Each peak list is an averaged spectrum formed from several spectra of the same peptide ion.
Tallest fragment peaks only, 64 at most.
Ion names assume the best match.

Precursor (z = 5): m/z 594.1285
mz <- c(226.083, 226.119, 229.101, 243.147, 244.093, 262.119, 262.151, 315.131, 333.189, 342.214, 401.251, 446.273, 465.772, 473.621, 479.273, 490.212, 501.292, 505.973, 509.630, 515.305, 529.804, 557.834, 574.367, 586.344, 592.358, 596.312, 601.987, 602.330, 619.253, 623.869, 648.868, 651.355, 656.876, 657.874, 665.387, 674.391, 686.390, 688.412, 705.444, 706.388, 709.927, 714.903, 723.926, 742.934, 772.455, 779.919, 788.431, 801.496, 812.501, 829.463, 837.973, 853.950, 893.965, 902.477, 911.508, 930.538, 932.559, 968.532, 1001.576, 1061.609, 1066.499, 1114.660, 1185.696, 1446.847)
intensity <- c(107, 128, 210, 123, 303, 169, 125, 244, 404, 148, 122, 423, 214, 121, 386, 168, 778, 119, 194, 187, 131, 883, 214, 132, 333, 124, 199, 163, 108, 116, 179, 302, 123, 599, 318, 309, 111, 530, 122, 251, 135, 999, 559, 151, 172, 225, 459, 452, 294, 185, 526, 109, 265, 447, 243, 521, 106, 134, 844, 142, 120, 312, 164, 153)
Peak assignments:
- 226.083: int. NE-H2O
- 229.101: int. PM
- 243.147: int. NK
- 244.093: int. NE
- 262.119: int. FN
- 262.151: y2
- 315.131: int. NEA
- 333.189: y3
- 401.251: y7^2+
- 446.273: y4
- 465.772: y8^2+
- 490.212: int. PMFN
- 501.292: y9^2+
- 557.834: y10^2+
- 574.367: y5
- 601.987: y16^3+
- 602.330: y16^3+ isotope
- 619.253: int. PMFNE
- 648.868: y12-H2O^2+
- 657.874: y12^2+
- 688.412: y6
- 706.388: y13-NH3^2+
- 779.919: y14-NH3^2+
- 788.431: y14^2+
- 801.496: y7
- 853.950: y15^2+
- 893.965: y16-NH3^2+
- 902.477: y16^2+
- 930.538: y8
- 1001.576: y9
- 1114.660: y10
- 1185.696: y11
Likeliest peptide: VH[+15.9949]IINLEKTVPMFNEALAELNKIASR, leaning or VHIINLEKTVPM[+15.9949]FNEALAELNKIASR, doubtful
Same sequence; the site is what is uncertain.
From protein: Small ribosomal subunit protein uS2 (rpsB, P0A7V0) | Taxon: Escherichia coli

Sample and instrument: Origin (species): Escherichia coli. MS2 fragmentation method: HCD.